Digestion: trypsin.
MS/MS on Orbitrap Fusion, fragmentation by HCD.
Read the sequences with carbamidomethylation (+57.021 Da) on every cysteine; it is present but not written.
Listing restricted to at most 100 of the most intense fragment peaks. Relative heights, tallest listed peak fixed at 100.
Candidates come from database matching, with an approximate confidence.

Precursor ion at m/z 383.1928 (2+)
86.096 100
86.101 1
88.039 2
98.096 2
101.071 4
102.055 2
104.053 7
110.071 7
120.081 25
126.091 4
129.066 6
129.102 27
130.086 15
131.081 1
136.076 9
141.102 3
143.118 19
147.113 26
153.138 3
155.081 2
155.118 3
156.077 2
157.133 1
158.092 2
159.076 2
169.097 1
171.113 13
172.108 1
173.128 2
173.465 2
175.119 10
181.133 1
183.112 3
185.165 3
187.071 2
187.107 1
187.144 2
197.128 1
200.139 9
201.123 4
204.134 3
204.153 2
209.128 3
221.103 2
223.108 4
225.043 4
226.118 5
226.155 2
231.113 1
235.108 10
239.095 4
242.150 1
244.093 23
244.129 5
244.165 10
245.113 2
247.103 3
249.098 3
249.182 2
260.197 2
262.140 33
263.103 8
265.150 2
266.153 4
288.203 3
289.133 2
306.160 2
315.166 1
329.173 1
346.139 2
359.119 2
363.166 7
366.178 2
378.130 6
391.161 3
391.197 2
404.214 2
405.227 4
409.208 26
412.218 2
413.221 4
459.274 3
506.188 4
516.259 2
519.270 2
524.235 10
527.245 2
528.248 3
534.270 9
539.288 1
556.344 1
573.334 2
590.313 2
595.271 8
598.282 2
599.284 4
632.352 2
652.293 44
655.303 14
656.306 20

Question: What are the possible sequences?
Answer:
1. IGADFDK [0.99]

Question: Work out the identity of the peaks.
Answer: immonium L/I 86.096, y6 652.293, y2 262.140, y1-18 129.102, y1 147.113, y3 409.208, immonium F 120.081, int GAD 244.093, a2 143.118, y1-17 130.086, b2 171.113, int DF-28 235.108, y4 524.235, int DF 263.103, y5 595.271, int GA 129.066, int DFD 378.130, y2-18 244.129, int GA-28 101.071, int GADF 391.161, y5-18^2 289.133, y3-18 391.197, int AD 187.071, int AD-28 159.076, y2-17 245.113, immonium D 88.039, b3 242.150

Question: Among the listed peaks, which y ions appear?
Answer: y1, y2, y3, y4, y5 and y6.